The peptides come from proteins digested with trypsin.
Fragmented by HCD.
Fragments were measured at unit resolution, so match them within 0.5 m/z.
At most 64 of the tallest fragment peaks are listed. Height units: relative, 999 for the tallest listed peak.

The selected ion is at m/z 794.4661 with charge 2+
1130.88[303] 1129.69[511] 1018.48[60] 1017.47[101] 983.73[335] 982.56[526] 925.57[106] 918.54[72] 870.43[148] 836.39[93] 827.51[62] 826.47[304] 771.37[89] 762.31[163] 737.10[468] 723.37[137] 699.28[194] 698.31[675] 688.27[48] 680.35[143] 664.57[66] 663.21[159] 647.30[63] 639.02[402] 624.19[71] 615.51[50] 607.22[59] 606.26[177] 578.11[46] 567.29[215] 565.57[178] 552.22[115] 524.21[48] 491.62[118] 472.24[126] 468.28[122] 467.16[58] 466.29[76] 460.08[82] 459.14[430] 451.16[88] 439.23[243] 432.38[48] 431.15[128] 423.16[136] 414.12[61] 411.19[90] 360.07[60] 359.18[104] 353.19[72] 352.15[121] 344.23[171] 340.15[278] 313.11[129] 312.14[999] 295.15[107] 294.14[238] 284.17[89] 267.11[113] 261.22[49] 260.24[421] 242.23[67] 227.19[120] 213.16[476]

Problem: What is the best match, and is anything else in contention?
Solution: DPVFFGVKPELVLK
Chance of being right: 0.99
Lower-ranked matches: none

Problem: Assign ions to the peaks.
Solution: b2 213.16; y2-H2O 242.23; y2 260.24; a3 284.17; b3-H2O 294.14; b3 312.14; y3 359.18; a4 431.15; b4 459.14; b4 isotope 460.08; y4 472.24; y10 2+ 565.57; a5 578.11; b5 606.26; b5 isotope 607.22; y11 2+ 639.02; b6 663.21; y6-H2O 680.35; y12 2+ 688.27; y6 698.31; y6 isotope 699.28; y13 2+ 737.10; b7 762.31; y7 826.47; y7 isotope 827.51; y8 925.57; y9 982.56; y9 isotope 983.73; y10 1129.69; y10 isotope 1130.88